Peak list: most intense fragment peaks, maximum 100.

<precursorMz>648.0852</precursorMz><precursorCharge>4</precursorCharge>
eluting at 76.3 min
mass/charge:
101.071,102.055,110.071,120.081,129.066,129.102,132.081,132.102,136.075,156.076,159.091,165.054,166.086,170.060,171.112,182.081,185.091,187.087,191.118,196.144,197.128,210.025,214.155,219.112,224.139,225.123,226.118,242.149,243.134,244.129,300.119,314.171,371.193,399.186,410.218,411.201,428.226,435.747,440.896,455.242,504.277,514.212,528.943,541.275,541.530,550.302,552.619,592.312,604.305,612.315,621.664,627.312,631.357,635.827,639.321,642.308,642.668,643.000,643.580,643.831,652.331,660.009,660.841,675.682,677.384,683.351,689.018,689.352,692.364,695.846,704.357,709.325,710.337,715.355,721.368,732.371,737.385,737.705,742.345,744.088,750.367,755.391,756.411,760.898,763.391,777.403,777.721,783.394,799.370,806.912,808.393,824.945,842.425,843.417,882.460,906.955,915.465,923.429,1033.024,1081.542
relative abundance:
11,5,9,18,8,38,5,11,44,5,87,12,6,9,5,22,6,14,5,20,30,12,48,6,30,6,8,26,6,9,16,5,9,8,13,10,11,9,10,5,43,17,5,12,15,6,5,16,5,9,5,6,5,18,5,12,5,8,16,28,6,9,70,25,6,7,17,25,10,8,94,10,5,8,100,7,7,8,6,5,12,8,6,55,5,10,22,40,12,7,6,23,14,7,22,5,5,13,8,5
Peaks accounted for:
156.08,y1 +H
504.28,y9^2
660.84,y12^2 +PTD
440.90,y12^3
704.36,y13^2 +S
760.90,y14^2 +L
824.95,y15^2 +K
550.30,y15^3
882.46,y16^2 +D
621.66,y17^3 +V
660.01,y18^3 +D
1033.02,y19^2 +S
689.02,y19^3
1081.54,y20^2 +P
721.37,y20^3
541.28,y20^4
783.39,y21^3 +W
242.15,b2 +QL
428.23,b3 +W
612.32,b5 +PS
763.39,y7-NH3
652.33,y12-NH3^2
695.85,y13-NH3^2
224.14,b2-H2O
225.12,b2-NH3
410.22,b3-H2O
411.20,b3-NH3
709.33,b6-H2O
808.39,b7-H2O
923.43,b8-H2O
101.07,a1
214.16,a2
643.58,precursor-H2O^4
643.83,precursor-NH3^4
185.09,internal PS
244.13,internal DK
300.12,internal PSD
399.19,internal PSDV
514.21,internal PSDVD
642.31,internal PSDVDK
110.07,imm H
159.09,imm W
541.53,y20^4 iso1
689.35,y19^3 iso1
Possible sequences:
- QLWPSDVDKLSPTDNLPRGSRAH 99%
Molecular formula: C112H177N35O36
Monoisotopic mass: 2588.3095 Da
Precursor mass error: +0.8 ppm
Cleavages seen: 12 of 22
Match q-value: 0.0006
Specificity: one end was not made by the enzyme

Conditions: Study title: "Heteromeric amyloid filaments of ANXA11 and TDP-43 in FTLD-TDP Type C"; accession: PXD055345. Derived from Homo sapiens. Sample details: material: prefrontal cortex, sarkosyl-insoluble filament extract; clinical group: FTLD-TDP type C; extract: sarkosyl-insoluble, chymotrypsin digest; fraction: 4. The peptides result from digestion with chymotrypsin. MS2 spectra: HCD, acquired on Q Exactive Plus.